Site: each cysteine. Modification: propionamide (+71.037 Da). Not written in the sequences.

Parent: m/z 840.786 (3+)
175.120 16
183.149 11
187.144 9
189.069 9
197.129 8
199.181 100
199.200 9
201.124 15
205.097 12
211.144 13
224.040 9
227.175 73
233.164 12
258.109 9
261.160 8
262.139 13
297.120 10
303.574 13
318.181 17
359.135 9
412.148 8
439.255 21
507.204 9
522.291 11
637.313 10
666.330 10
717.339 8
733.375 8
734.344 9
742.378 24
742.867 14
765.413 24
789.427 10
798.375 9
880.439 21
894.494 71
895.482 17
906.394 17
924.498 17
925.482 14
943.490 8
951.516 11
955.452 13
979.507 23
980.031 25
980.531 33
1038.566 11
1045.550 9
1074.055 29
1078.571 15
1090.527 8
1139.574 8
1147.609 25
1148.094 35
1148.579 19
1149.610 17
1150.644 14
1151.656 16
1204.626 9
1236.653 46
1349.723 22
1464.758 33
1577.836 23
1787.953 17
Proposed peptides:
- ILFGMGNPLLDISAVVDKDFLDK, probability 0.99
Modified residues: none | Formula: C116H186N26O34S | Theoretical neutral mass: 2519.3345 Da | Intensity explained: 70% | Bond coverage: 18 of 22 | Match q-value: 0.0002 | From protein: Adenosine kinase (ADK, A0AAA9TAD8) | Residues: 8-30 | Species: Bos taurus | Peptide ends: one end was not made by the enzyme | Residues whose order the peaks leave open: P8-L9, F20-L21, D22-K23
Explained peaks:
175.120 16 none
183.149 11 internal-PL-28
187.144 9 none
189.069 9 internal-GM
197.129 8 none
199.181 100 a2
199.200 9 none
201.124 15 internal-IS
205.097 12 internal-FG
211.144 13 internal-PL
224.040 9 none
227.175 73 b2
233.164 12 internal-LF-28
258.109 9 none
261.160 8 internal-LF
262.139 13 y2
297.120 10 none
303.574 13 none
318.181 17 internal-LFG
359.135 9 none
412.148 8 none
439.255 21 internal-PLLD
507.204 9 none
522.291 11 y4
637.313 10 y5
666.330 10 none
717.339 8 none
733.375 8 b7
734.344 9 none
742.378 24 none
742.867 14 none
765.413 24 y6
789.427 10 y14^2
798.375 9 none
880.439 21 y7
894.494 71 y16^2
895.482 17 none
906.394 17 none
924.498 17 none
925.482 14 b9-18
943.490 8 b9
951.516 11 y17^2
955.452 13 none
979.507 23 y8
980.031 25 y18^2
980.531 33 y18^2 M+1
1038.566 11 b10-18
1045.550 9 y19^2
1074.055 29 y20^2
1078.571 15 y9
1090.527 8 none
1139.574 8 none
1147.609 25 y21^2
1148.094 35 none
1148.579 19 none
1149.610 17 y10
1150.644 14 none
1151.656 16 none
1204.626 9 none
1236.653 46 y11
1349.723 22 y12
1464.758 33 y13
1577.836 23 y14
1787.953 17 y16

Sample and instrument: Organism: Bos taurus. Sample details: strain: German Holstein; material: kidney cortex and medulla; medium: total mixed ration, 15% crude protein. Digestion protease: trypsin. Analysis was carried out on Q Exactive HF.